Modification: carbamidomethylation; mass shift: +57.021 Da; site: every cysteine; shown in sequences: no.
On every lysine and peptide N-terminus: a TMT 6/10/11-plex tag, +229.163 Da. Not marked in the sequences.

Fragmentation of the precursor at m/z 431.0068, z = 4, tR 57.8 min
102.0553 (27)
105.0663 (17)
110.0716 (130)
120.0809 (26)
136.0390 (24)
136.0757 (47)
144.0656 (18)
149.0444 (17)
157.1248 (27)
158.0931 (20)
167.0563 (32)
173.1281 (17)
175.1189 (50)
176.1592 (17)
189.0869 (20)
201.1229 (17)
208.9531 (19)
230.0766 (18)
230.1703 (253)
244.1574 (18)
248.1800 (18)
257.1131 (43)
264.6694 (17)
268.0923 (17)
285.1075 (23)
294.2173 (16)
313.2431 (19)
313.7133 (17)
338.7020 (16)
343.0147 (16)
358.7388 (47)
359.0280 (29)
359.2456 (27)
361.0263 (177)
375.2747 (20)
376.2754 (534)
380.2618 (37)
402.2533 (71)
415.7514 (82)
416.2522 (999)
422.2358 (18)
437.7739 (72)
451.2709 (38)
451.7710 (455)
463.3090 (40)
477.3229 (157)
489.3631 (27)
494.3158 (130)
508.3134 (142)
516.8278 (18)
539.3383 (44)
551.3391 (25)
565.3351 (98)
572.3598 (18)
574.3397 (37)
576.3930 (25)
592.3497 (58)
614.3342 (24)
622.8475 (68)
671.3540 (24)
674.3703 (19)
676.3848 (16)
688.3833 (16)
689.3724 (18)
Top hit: KEDALNDTK (firm)
Modified residues: only the fixed ones | Monoisotopic mass: 1719.9975 Da | Precursor error: +0.3 ppm | Bonds covered: 8 of 8 | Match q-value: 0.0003 | Species: Canis lupus | Precursor neutral mass: 1719.998 Da | Order not shown by the fragments: none
Peak annotations: {"Imm-E": 102.0553, "internal ND": 230.0766, "cleaved tag": 230.1703, "b1++": 294.2173, "b2++": 358.7388, "y1-NH3+": 359.2456, "y1+": 376.2754, "b3++": 416.2522, "b4++": 451.7710, "y2+": 477.3229, "b5++": 508.3134, "b6++": 565.3351, "y3-H2O+": 574.3397, "y3+": 592.3497, "b7-NH3++": 614.3342, "b7++": 622.8475, "y4-H2O+": 688.3833, "y4-NH3+": 689.3724}

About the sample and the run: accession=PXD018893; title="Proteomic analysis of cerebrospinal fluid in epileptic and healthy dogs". Sampled organism(s): Canis lupus familiaris. Cerebrospinal fluid proteomes of healthy dogs, dogs with idiopathic epilepsy with or without antiepileptic medication, and dogs with seizures due to structural brain abnormalities were compared. Individual samples were TMT-labelled and multiplexed with a pooled internal standard. Sample details: material: cerebrospinal fluid. The protease here was trypsin. Acquisition was done on Q Exactive Plus.